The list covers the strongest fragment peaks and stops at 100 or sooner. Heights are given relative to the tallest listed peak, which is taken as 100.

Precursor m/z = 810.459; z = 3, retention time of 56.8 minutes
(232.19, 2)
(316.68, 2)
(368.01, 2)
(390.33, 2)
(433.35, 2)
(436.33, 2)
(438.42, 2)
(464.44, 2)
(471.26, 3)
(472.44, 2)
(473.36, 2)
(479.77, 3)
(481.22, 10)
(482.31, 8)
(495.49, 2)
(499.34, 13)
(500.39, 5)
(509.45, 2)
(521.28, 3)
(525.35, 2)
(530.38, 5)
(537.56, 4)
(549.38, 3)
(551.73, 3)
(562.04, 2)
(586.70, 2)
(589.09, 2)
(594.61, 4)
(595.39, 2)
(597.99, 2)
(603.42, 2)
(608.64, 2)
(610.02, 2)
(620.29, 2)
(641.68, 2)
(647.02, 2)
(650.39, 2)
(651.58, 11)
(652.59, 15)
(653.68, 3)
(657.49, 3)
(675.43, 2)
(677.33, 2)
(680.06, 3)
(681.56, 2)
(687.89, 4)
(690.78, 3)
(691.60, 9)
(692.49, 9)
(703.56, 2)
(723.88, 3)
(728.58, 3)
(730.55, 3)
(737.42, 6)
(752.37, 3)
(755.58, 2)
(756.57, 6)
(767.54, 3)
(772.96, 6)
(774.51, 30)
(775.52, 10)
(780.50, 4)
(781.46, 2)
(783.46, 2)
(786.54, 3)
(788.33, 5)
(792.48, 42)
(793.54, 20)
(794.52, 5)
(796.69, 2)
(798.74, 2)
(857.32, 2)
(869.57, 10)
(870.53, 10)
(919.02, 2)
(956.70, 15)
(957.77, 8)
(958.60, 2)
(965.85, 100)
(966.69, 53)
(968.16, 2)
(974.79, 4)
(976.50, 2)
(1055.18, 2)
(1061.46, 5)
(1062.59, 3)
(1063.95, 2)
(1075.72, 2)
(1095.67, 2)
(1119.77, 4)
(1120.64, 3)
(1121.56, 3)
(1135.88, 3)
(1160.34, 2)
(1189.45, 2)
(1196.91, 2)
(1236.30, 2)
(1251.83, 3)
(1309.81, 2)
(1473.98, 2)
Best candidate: no reliable match
Neutral mass: 2428.355 Da

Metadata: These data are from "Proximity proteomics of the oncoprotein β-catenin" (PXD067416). In terms of species, the sample is from Homo sapiens. Conditions of this sample: strain: HEK293T; material: cells, streptavidin pull-down of biotinylated proteins; genotype: BioID-CTNNB1 fusion, transient; treatment: biotin; dose: 50 µM biotin; time: 18 h biotin labelling; medium: DMEM with 10% fetal bovine serum. The proteins had been digested by trypsin. Mass spectrometer: LTQ Orbitrap Velos. Fragmentation method: CID. Fragment masses are of low resolution, good to about 0.5 m/z.